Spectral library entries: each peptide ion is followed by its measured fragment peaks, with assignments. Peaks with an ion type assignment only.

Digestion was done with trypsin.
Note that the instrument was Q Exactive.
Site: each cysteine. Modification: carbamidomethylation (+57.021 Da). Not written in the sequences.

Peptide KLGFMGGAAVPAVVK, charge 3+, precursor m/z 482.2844
- m/z=513.340 ab=100 ion=y5
- m/z=268.166 ab=65 ion=internal AVP
- m/z=169.097 ab=64 ion=internal PA
- m/z=120.081 ab=40 ion=immonium F
- m/z=129.102 ab=29 ion=y1-H2O
- m/z=141.102 ab=23 ion=b3-H2O 2+
- m/z=246.181 ab=22 ion=y2
- m/z=691.361 ab=21 ion=b7
- m/z=833.431 ab=18 ion=b9
- m/z=367.234 ab=17 ion=internal VPAV
- m/z=147.113 ab=16 ion=y1
- m/z=762.400 ab=15 ion=b8
- m/z=104.053 ab=13 ion=immonium M
- m/z=143.118 ab=13 ion=internal LG-CO
- m/z=345.251 ab=11 ion=y3
- m/z=416.287 ab=9 ion=y4
- m/z=130.087 ab=9 ion=y1-NH3
- m/z=612.406 ab=9 ion=y6
- m/z=171.113 ab=7 ion=internal LG
- m/z=683.445 ab=6 ion=y7
- m/z=446.275 ab=6 ion=b4
- m/z=115.051 ab=4 ion=internal GG
- m/z=197.128 ab=4 ion=internal VP
- m/z=186.088 ab=3 ion=internal GGA
- m/z=200.103 ab=3 ion=internal GAA
Est. probability: 99%